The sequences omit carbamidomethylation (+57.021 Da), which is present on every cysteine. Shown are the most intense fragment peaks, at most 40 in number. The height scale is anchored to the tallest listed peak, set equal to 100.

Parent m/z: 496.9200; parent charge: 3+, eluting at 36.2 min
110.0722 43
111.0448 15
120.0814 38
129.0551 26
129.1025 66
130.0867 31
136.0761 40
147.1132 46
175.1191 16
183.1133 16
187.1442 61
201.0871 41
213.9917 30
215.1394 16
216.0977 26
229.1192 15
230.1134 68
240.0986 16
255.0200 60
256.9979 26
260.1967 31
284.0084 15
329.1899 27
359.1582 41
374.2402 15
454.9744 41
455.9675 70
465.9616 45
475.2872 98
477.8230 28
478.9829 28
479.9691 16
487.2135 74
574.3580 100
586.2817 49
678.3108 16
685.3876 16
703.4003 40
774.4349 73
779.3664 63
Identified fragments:
ion	m/z
y1-H2O	129.1025
y1-NH3	130.0867
y1	147.1132
int(EA)	201.0871
int(TN)	216.0977
int(VE)	229.1192
b2	230.1134
y2	260.1967
b3	359.1582
y3	374.2402
y4	475.2872
b4	487.2135
y5	574.3580
b5	586.2817
y6-H2O	685.3876
y6	703.4003
y7	774.4349
Call: TQQ(deam)QVEAEVTNIK
Estimated confidence: 70%
Competing matches: TQQQ(deam)VEAEVTNIK, probability 15%
The fragments leave the site open.
Source protein: COP9 signalosome complex subunit 7b (COPS7B, Q9H9Q2)
Species: Homo sapiens

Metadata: The material is from Homo sapiens. enzyme=trypsin. Method used for fragmentation: HCD.